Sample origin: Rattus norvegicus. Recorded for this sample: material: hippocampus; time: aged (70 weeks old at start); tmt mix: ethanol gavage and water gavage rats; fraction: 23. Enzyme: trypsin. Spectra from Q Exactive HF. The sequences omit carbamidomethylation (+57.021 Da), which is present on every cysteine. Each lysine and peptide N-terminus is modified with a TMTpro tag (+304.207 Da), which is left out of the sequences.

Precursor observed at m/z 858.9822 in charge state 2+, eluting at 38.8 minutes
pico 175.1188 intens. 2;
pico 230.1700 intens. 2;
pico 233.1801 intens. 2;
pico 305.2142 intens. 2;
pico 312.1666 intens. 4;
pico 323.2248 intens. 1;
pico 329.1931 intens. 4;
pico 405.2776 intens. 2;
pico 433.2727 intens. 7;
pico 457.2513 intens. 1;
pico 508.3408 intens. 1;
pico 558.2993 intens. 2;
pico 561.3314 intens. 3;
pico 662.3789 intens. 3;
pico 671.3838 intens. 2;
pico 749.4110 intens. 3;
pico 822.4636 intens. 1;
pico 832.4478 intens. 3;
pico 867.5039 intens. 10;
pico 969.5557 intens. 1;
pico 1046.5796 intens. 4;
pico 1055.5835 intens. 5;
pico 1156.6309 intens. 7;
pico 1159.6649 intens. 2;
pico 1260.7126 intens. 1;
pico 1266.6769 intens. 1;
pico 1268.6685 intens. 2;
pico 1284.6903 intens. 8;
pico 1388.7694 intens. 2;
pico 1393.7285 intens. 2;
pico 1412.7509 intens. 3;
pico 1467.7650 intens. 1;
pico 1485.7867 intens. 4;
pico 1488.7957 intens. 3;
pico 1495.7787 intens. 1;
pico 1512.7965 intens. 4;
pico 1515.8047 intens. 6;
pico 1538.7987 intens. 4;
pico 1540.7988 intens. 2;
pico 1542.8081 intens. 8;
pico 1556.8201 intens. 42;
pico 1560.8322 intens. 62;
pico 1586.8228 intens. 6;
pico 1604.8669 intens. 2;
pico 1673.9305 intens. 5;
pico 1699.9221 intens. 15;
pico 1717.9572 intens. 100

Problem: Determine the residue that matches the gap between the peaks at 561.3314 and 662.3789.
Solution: The step is 101.0475; threonine (T) has residue mass 101.0477 and matches it.

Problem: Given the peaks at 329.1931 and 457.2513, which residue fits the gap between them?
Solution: A residue mass of 128.0586, that of glutamine (Q), matches the observed gap of 128.0582.

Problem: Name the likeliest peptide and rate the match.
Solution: QQTSTPVLTQPGR - 99%

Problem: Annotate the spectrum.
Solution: 175.1188 (y1 +R) | 329.1931 (y3 +PG) | 457.2513 (y4 +Q) | 558.2993 (y5 +T) | 671.3838 (y6 +L) | 867.5039 (y8 +PV) | 1055.5835 (y10 +ST) | 1156.6309 (y11 +T) | 1284.6903 (y12 +Q) | 433.2727 (b1 +Q) | 561.3314 (b2 +Q) | 662.3789 (b3 +T) | 749.4110 (b4 +S) | 1046.5796 (b7 +TPV) | 1159.6649 (b8 +L) | 1260.7126 (b9 +T) | 1388.7694 (b10 +Q) | 312.1666 (y3-NH3) | 1266.6769 (y12-H2O) | 832.4478 (b5-H2O) | 405.2776 (a1) | 305.2142 (cleaved tag)

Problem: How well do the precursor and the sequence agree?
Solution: Against the calculated m/z of 858.9818, the error is +0.4 ppm.

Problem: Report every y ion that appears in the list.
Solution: y1, y3, y4, y5, y6, y8, y10, y11 and y12.

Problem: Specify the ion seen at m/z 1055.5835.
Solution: Identity of m/z 1055.5835: y10 - the last 10 residues (STPVLTQPGR), charge 1+.

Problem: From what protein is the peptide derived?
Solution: Rho GTPase-activating protein 21 (Arhgap21, A0A8I6GDA1), residues 234 to 246.